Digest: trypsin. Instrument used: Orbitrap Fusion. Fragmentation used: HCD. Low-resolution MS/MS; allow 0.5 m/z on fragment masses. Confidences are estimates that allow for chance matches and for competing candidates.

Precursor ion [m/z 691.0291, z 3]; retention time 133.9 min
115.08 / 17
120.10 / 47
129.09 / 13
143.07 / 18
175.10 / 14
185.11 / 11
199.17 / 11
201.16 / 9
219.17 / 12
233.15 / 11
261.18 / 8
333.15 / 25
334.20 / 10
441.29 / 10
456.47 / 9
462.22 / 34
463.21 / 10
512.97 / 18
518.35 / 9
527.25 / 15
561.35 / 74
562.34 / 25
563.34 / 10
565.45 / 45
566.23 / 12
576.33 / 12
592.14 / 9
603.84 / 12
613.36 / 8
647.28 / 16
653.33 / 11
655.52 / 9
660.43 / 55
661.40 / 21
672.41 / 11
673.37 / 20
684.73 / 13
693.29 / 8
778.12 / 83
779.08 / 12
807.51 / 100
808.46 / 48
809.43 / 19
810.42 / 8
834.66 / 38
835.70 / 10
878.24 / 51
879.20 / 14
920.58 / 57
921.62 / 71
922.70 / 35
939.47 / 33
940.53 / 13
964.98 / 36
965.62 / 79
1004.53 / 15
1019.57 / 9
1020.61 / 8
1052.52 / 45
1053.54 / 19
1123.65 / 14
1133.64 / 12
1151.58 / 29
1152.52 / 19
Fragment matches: a2 = 115.08, immonium F = 120.10, b2 = 143.07, y1 = 175.10, y3 = 333.15, y4 = 462.22, y4 M+1 = 463.21, b11++ = 527.25, y5 = 561.35, y5 M+1 = 562.34, b12++ = 576.33, y6 = 660.43, y6 M+1 = 661.40, b8-H2O = 693.29, y14++ = 778.12, y7 = 807.51, y7 M+1 = 808.46, y15++ = 834.66, y16++ = 878.24, y8 = 920.58, y17++ = 921.62, b10 = 939.47, b10 M+1 = 940.53, y18++ = 964.98, y9 = 1019.57, b11 = 1052.52, b11 M+1 = 1053.54, b12 = 1151.58, b12 M+1 = 1152.52
Ranked matches:
1) AASSSIGDVELVIFVVEGTR and a sodium ion in place of a proton (+21.982 Da), position not fixed by the fragments | 90%